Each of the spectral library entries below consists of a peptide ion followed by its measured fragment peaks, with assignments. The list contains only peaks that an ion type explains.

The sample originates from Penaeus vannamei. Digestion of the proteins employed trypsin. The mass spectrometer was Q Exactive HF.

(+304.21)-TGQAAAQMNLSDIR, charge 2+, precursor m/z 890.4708
175.119,"33" <y1>
271.176,"5" <y2-NH3>
288.203,"100" <y2>
406.257,"13" <b1>
463.280,"6" <b2>
591.341,"15" <b3>
662.375,"11" <b4>
733.418,"11" <b5>
804.446,"7" <b6>
848.429,"6" <y7>
881.471,"11" <precursor-H2O++>
881.970,"14" <precursor-NH3++>
932.514,"7" <b7>
1047.532,"7" <y9>
1118.573,"8" <y10>
1189.604,"8" <y11>
1374.688,"13" <y13>
1474.754,"5" <b12-H2O>
1475.739,"32" <b12-NH3>
1492.738,"7" <b12>
Probability: 0.99